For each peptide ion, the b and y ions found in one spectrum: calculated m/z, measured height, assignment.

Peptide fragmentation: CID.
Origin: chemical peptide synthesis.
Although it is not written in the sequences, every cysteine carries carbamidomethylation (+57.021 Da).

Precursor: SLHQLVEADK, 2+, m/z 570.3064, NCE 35
{201.123, 5} (b2)|{262.140, 20} (y2)|{281.148, 1} (y5^2)|{290.166, 11} (b5^2)|
{333.177, 57} (y3)|{338.182, 66} (b3)|{401.719, 2} (y7^2)|{404.222, 3} (b7^2)|
{439.740, 3} (b8^2)|{462.219, 62} (y4)|{466.241, 52} (b4)|{470.248, 999} (y8^2)|
{497.254, 2} (b9^2)|{526.790, 28} (y9^2)|{561.288, 168} (y5)|{579.325, 35} (b5)|
{674.372, 142} (y6)|{678.393, 59} (b6)|{802.430, 205} (y7)|{807.436, 52} (b7)|
{878.473, 24} (b8)|{939.489, 67} (y8)|{993.500, 44} (b9)|{1052.573, 1} (y9)

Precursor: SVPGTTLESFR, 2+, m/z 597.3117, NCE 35
{175.119, 1} (y1)|{187.108, 5} (b2)|{284.160, 1} (b3)|{322.187, 5} (y2)|
{326.177, 1} (y5^2)|{341.182, 1} (b4)|{376.701, 1} (y6^2)|{409.219, 7} (y3)|
{427.224, 1} (y7^2)|{442.230, 6} (b5)|{504.261, 999} (y9^2)|{538.262, 6} (y4)|
{543.277, 5} (b6)|{651.346, 4} (y5)|{656.361, 4} (b7)|{752.394, 5} (y6)|
{785.404, 5} (b8)|{853.441, 2} (y7)|{872.436, 5} (b9)|{910.463, 4} (y8)|
{1007.516, 44} (y9)|{1019.504, 4} (b10)

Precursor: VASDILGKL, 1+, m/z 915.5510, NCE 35
{260.197, 4} (y2)|{317.218, 92} (y3)|{373.172, 164} (b4)|{430.302, 386} (y4)|
{486.256, 407} (b5)|{543.386, 331} (y5)|{599.340, 716} (b6)|{656.361, 531} (b7)|
{658.413, 121} (y6)|{745.445, 207} (y7)|{784.456, 999} (b8)|{816.483, 27} (y8)

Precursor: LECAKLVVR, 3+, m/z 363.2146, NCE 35
{175.119, 13} (y1)|{187.132, 10} (y3^2)|{243.134, 217} (b2)|{274.187, 96} (y2)|
{301.652, 27} (b5^2)|{307.721, 16} (y5^2)|{343.240, 51} (y6^2)|{373.256, 100} (y3)|
{403.165, 21} (b3)|{407.728, 12} (b7^2)|{423.255, 999} (y7^2)|{457.262, 4} (b8^2)|
{474.202, 27} (b4)|{486.340, 76} (y4)|{487.776, 725} (y8^2)|{602.297, 28} (b5)|
{614.435, 7} (y5)|{685.472, 5} (y6)|{715.381, 11} (b6)|{814.449, 2} (b7)

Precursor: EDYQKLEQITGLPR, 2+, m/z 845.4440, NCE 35
{245.077, 10} (b2)|{272.172, 168} (y2)|{385.256, 44} (y3)|{408.140, 35} (b3)|
{442.277, 255} (y4)|{453.714, 3} (b7^2)|{457.259, 1} (y8^2)|{536.199, 60} (b4)|
{543.325, 398} (y5)|{574.285, 2} (b9^2)|{577.848, 124} (y10^2)|{641.878, 72} (y11^2)|
{653.320, 7} (b11^2)|{656.409, 221} (y6)|{664.294, 47} (b5)|{723.409, 964} (y12^2)|
{758.388, 9} (b13^2)|{777.378, 209} (b6)|{780.923, 351} (y13^2)|{784.468, 421} (y7)|
{906.420, 140} (b7)|{913.510, 833} (y8)|{1026.594, 999} (y9)|{1034.479, 62} (b8)|
{1147.563, 97} (b9)|{1154.689, 391} (y10)|{1248.611, 112} (b10)|{1282.748, 35} (y11)|
{1305.632, 40} (b11)|{1418.716, 210} (b12)|{1445.811, 2} (y12)|{1515.769, 13} (b13)

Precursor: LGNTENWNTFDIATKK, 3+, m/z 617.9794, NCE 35
{171.113, 1} (b2)|{224.150, 1} (y4^2)|{275.208, 4} (y2)|{280.692, 23} (y5^2)|
{285.156, 32} (b3)|{338.205, 4} (y6^2)|{376.255, 14} (y3)|{386.203, 30} (b4)|
{411.740, 22} (y7^2)|{447.293, 33} (y4)|{462.263, 23} (y8^2)|{515.246, 32} (b5)|
{519.285, 36} (y9^2)|{560.377, 48} (y5)|{612.325, 62} (y10^2)|{629.289, 16} (b6)|
{669.346, 275} (y11^2)|{675.404, 56} (y6)|{733.867, 436} (y12^2)|{784.391, 500} (y13^2)|
{815.368, 21} (b7)|{822.472, 47} (y7)|{841.413, 973} (y14^2)|{853.413, 26} (b15^2)|
{869.923, 999} (y15^2)|{923.520, 23} (y8)|{929.411, 4} (b8)|{1030.459, 6} (b9)|
{1037.563, 14} (y9)|{1177.527, 1} (b10)|{1223.642, 5} (y10)|{1292.554, 9} (b11)|
{1337.685, 2} (y11)|{1405.638, 1} (b12)|{1466.727, 1} (y12)|{1476.675, 1} (b13)|
{1577.723, 2} (b14)

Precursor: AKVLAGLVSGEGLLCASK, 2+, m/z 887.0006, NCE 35
{299.208, 34} (b3)|{305.182, 22} (y3)|{412.292, 54} (b4)|{420.271, 6} (b9^2)|
{448.782, 5} (b10^2)|{465.213, 153} (y4)|{483.329, 121} (b5)|{511.253, 11} (y10^2)|
{513.303, 7} (b11^2)|{540.350, 58} (b6)|{560.787, 15} (y11^2)|{578.297, 117} (y5)|
{598.356, 9} (b13^2)|{617.329, 13} (y12^2)|{653.434, 260} (b7)|{681.358, 34} (y14^2)|
{691.381, 60} (y6)|{734.913, 49} (b15^2)|{748.402, 245} (y7)|{752.503, 506} (b8)|
{770.432, 22} (b16^2)|{787.435, 31} (y16^2)|{813.948, 65} (b17^2)|{839.535, 282} (b9)|
{851.482, 71} (y17^2)|{896.556, 43} (b10)|{934.466, 445} (y9)|{1021.498, 999} (y10)|
{1025.599, 168} (b11)|{1082.620, 34} (b12)|{1120.567, 597} (y11)|{1195.704, 127} (b13)|
{1233.651, 150} (y12)|{1290.672, 662} (y13)|{1308.789, 207} (b14)|{1361.709, 308} (y14)|
{1468.819, 89} (b15)|{1474.793, 179} (y15)|{1539.856, 75} (b16)|{1573.862, 89} (y16)|
{1626.888, 35} (b17)

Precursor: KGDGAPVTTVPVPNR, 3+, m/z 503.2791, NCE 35
{145.085, 1} (y2^2)|{175.119, 4} (y1)|{186.124, 1} (b2)|{193.611, 2} (y3^2)|
{215.108, 3} (b5^2)|{243.145, 3} (y4^2)|{263.635, 1} (b6^2)|{289.162, 1} (y2)|
{291.672, 151} (y5^2)|{301.151, 1} (b3)|{313.169, 7} (b7^2)|{341.206, 12} (y6^2)|
{358.172, 2} (b4)|{363.693, 2} (b8^2)|{386.215, 42} (y3)|{391.730, 4} (y7^2)|
{414.217, 28} (b9^2)|{429.209, 14} (b5)|{463.751, 811} (b10^2)|{485.283, 40} (y4)|
{491.788, 127} (y9^2)|{512.277, 3} (b11^2)|{526.262, 1} (b6)|{540.314, 2} (y10^2)|
{561.811, 15} (b12^2)|{575.833, 2} (y11^2)|{582.336, 999} (y5)|{604.343, 2} (y12^2)|
{625.330, 23} (b7)|{667.359, 2} (b14^2)|{681.404, 16} (y6)|{690.367, 4} (y14^2)|
{726.378, 8} (b8)|{782.452, 2} (y7)|{827.426, 51} (b9)|{883.500, 2} (y8)|
{926.494, 70} (b10)|{1023.547, 1} (b11)

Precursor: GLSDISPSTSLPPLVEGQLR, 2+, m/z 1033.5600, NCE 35
{288.203, 1} (y2)|{373.172, 9} (b4)|{416.262, 7} (y3)|{473.283, 32} (y4)|
{486.256, 24} (b5)|{561.338, 1} (y10^2)|{573.288, 46} (b6)|{602.326, 71} (y5)|
{604.854, 1} (y11^2)|{670.341, 7} (b7)|{701.394, 56} (y6)|{757.373, 14} (b8)|
{790.936, 43} (y15^2)|{814.478, 3} (y7)|{858.420, 31} (b9)|{911.531, 43} (y8)|
{945.452, 56} (b10)|{948.507, 18} (y18^2)|{1005.049, 30} (y19^2)|{1008.584, 999} (y9)|
{1058.536, 226} (b11)|{1121.668, 79} (y10)|{1155.589, 17} (b12)|{1208.700, 70} (y11)|
{1252.642, 1} (b13)|{1309.747, 27} (y12)|{1365.726, 37} (b14)|{1464.794, 59} (b15)|
{1493.832, 233} (y14)|{1580.864, 88} (y15)|{1650.859, 2} (b17)|{1693.948, 1} (y16)|
{1778.917, 6} (b18)|{1892.001, 14} (b19)